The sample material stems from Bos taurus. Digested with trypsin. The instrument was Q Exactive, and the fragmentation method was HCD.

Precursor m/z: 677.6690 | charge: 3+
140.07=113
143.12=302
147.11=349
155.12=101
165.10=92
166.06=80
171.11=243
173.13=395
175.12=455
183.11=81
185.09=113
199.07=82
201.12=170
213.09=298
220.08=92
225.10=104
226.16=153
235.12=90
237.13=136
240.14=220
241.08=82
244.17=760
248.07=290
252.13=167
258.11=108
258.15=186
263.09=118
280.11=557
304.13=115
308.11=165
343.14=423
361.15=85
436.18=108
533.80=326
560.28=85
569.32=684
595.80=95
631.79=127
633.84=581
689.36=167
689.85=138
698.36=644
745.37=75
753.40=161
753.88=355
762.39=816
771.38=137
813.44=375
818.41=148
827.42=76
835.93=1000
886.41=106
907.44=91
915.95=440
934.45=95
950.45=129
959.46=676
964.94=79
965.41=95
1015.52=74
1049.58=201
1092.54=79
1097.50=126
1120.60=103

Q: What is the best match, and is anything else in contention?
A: LSC(cam)FQEEAPRPHYQLR, confident, 99%

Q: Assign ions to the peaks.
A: y13 2+ at 835.93, y12 2+ at 762.39, y9 2+ at 569.32, y15 2+ at 959.46, y11 2+ at 698.36, y10 2+ at 633.84, int C(cam)F-CO at 280.11, y1 at 175.12, y14 2+ at 915.95, b3-H2O at 343.14, a2 at 173.13, y6 at 813.44, y12-NH3 2+ at 753.88, y8 2+ at 533.80, int SC(cam) at 248.07, y8-NH3 at 1049.58, b2 at 201.12, y11-H2O 2+ at 689.36, int C(cam)F at 308.11, y11-NH3 2+ at 689.85, y15-H2O 2+ at 950.45, int QE at 258.11, y9-NH3 at 1120.60, b8 at 965.41, int SC(cam)-CO at 220.08, int PH at 235.12, b3 at 361.15, b2-H2O at 183.11, y13-NH3 2+ at 827.42

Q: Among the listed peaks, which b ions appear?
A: b2, b3 and b8.

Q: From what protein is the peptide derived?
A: Extracellular matrix protein 1 (ECM1, A0ABI0P3X9), residues 301 to 316.

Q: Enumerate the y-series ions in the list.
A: y1, y6, y8, y9, y10, y11, y12, y13, y14 and y15.

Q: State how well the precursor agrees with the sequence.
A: The error is +2.9 ppm relative to the theoretical m/z of 677.6670.